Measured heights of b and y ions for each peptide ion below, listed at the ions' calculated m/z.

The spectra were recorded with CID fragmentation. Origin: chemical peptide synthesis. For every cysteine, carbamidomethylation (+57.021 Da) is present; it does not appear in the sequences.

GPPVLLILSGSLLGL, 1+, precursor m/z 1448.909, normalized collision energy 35
(464.287 1.0) [b5+]
(577.371 4.0) [b6+]
(646.377 3.0) [y7+]
(690.455 11.0) [b7+]
(759.461 9.0) [y8+]
(803.539 16.0) [b8+]
(872.545 13.0) [y9+]
(890.571 9.0) [b9+]
(947.592 9.0) [b10+]
(985.629 14.0) [y10+]
(1034.625 19.0) [b11+]
(1098.713 8.0) [y11+]
(1147.708 30.0) [b12+]
(1197.782 3.0) [y12+]
(1260.793 100.0) [b13+]
(1294.834 1.0) [y13+]
(1317.814 58.0) [b14+]

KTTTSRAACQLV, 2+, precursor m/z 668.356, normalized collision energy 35
(230.150 2.0) [b2+]
(231.170 2.0) [y2+]
(359.229 2.0) [y3+]
(409.221 1.0) [y7++]
(432.245 1.0) [b4+]
(452.737 1.0) [y8++]
(489.245 8.0) [b9++]
(503.261 2.0) [y9++]
(519.277 6.0) [b5+]
(553.785 42.0) [y10++]
(590.297 3.0) [y5+]
(604.309 11.0) [y11++]
(609.817 100.0) [b11++]
(661.334 3.0) [y6+]
(675.378 3.0) [b6+]
(746.416 7.0) [b7+]
(817.435 21.0) [y7+]
(904.467 7.0) [y8+]
(977.483 6.0) [b9+]
(1005.515 7.0) [y9+]
(1105.542 4.0) [b10+]
(1106.562 18.0) [y10+]
(1207.610 23.0) [y11+]

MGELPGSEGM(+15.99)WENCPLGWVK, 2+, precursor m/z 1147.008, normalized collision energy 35
(431.196 2.0) [b4+]
(489.282 2.0) [y4+]
(585.270 2.0) [b6+]
(672.302 1.0) [b7+]
(699.419 8.0) [y6+]
(801.345 4.0) [b8+]
(854.877 2.0) [y14++]
(858.366 2.0) [b9+]
(859.449 4.0) [y7+]
(883.387 2.0) [y15++]
(931.914 100.0) [y16++]
(973.492 6.0) [y8+]
(988.456 11.0) [y17++]
(1005.402 2.0) [b10+]
(1052.977 4.0) [y18++]
(1081.488 4.0) [y19++]
(1102.535 25.0) [y9+]
(1191.481 3.0) [b11+]
(1288.614 7.0) [y10+]
(1320.524 2.0) [b12+]
(1434.566 3.0) [b13+]
(1435.650 2.0) [y11+]
(1492.671 9.0) [y12+]
(1594.597 6.0) [b14+]
(1621.714 5.0) [y13+]
(1691.650 2.0) [b15+]
(1708.746 3.0) [y14+]
(1765.767 2.0) [y15+]
(1804.734 2.0) [b16+]
(1861.755 2.0) [b17+]
(1862.820 13.0) [y16+]

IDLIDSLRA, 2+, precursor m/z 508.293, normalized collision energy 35
(229.118 42.0) [b2+]
(342.202 32.0) [b3+]
(359.240 21.0) [y3+]
(394.237 30.0) [y7++]
(446.272 3.0) [y4+]
(451.751 11.0) [y8++]
(455.286 4.0) [b4+]
(463.769 31.0) [b8++]
(561.299 1.0) [y5+]
(657.345 9.0) [b6+]
(674.383 100.0) [y6+]
(770.429 2.0) [b7+]
(787.467 54.0) [y7+]

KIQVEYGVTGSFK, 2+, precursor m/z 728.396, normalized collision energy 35
(242.186 10.0) [b2+]
(294.181 8.0) [y2+]
(319.679 1.0) [y6++]
(370.245 8.0) [b3+]
(381.213 3.0) [y3+]
(438.235 16.0) [y4+]
(469.313 19.0) [b4+]
(509.782 3.0) [b9++]
(538.293 2.0) [b10++]
(539.282 44.0) [y5+]
(543.777 3.0) [y10++]
(581.809 7.0) [b11++]
(598.356 46.0) [b5+]
(607.806 4.0) [y11++]
(638.351 14.0) [y6+]
(664.348 12.0) [y12++]
(695.372 64.0) [y7+]
(761.419 19.0) [b6+]
(818.441 4.0) [b7+]
(858.436 82.0) [y8+]
(917.509 34.0) [b8+]
(987.478 100.0) [y9+]
(1018.557 13.0) [b9+]
(1075.578 6.0) [b10+]
(1086.547 91.0) [y10+]
(1162.610 11.0) [b11+]
(1214.605 78.0) [y11+]
(1309.679 17.0) [b12+]
(1327.689 51.0) [y12+]